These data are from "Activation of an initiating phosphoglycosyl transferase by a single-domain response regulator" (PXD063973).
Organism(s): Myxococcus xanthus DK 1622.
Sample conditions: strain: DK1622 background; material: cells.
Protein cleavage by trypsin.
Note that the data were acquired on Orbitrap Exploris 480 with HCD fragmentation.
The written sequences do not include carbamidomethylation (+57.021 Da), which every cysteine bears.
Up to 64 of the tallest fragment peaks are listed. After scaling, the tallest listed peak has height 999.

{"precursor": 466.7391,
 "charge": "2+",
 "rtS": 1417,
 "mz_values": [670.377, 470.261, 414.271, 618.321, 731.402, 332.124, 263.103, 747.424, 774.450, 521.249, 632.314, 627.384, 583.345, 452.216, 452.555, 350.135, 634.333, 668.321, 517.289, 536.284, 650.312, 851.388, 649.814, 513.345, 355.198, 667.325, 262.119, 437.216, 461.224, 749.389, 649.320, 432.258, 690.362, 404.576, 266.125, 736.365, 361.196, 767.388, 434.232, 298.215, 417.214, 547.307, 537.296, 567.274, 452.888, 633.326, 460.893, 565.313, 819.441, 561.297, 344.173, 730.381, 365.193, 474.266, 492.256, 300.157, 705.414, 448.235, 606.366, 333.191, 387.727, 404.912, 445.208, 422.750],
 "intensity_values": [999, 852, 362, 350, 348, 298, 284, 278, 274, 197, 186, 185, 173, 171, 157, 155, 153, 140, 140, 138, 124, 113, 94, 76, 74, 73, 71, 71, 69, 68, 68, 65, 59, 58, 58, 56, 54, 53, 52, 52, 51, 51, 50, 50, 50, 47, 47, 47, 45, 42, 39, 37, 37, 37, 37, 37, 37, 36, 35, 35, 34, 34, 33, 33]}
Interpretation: DFSLPEPK
Posterior probability: 0.45
Measured neutral mass: 931.464 Da
Fragment annotation: 470.261 (y(4)); 583.345 (y(5)); 670.377 (y(6)); 263.103 (b(2)); 350.135 (b(3)); 355.198 (y(3)-H2O); 332.124 (b(3)-H2O); 445.208 (b(4)-H2O)